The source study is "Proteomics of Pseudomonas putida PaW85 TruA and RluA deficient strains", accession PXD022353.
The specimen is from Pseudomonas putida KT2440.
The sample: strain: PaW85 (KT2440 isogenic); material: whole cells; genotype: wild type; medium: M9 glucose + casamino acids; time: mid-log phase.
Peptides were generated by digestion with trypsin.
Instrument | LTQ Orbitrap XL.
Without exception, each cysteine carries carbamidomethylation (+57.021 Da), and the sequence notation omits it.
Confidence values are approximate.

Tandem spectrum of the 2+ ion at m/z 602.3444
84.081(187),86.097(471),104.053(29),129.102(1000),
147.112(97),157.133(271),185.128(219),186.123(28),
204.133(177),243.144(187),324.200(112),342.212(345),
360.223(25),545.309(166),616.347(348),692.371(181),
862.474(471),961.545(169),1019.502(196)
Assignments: {"immonium K-NH3": 84.081, "immonium L/I": 86.097, "y1-H2O": 129.102, "y1": 147.112, "y2-H2O": 186.123, "y2": 204.133, "b3": 243.144, "b4-H2O": 324.200, "b4": 342.212, "y4": 360.223, "y8": 692.371, "y10": 862.474, "y11": 961.545}
Best match: GGKVGLFGGAGVGK
Certainty: 99%
Modifications: none
Chemical formula: C54H90N16O15
Monoisotopic mass: 1202.6772 Da
Precursor error: -2.4 ppm
Explained intensity: 74%
Cleavages seen: 6 of 13
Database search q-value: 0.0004
Precursor neutral mass: 1202.674 Da